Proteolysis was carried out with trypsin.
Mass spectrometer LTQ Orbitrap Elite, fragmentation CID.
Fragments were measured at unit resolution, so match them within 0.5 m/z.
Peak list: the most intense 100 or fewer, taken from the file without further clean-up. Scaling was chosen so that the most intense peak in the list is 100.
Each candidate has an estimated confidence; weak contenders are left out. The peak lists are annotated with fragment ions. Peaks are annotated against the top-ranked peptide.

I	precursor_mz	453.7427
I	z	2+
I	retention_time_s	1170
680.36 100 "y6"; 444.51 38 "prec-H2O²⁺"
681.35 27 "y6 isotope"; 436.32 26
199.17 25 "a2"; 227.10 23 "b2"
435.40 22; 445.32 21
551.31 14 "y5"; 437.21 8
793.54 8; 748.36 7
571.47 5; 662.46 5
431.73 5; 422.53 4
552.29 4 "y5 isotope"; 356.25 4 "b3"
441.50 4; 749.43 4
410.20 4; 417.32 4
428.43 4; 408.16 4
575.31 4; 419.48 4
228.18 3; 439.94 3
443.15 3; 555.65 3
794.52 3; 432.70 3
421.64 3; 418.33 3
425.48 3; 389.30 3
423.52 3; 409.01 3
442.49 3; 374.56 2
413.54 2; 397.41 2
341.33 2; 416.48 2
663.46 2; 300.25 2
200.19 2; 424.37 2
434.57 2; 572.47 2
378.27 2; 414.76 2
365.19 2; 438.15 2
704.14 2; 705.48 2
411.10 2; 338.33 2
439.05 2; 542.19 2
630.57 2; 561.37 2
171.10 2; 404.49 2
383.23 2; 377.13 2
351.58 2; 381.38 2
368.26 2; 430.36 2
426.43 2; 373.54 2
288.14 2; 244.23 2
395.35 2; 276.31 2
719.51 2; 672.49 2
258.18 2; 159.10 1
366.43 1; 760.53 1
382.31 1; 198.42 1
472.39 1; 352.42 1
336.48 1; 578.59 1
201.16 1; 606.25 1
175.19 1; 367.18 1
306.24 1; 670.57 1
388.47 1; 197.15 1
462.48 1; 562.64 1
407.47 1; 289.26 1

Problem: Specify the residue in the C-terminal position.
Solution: Lysine, K.

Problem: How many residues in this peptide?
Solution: Residues: 8.

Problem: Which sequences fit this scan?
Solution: LLESSTEK (almost certain, 99%)

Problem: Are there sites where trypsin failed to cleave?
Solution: No.

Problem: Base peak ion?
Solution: m/z 680.36: y6, the last 6 residues (ESSTEK), charge 1+.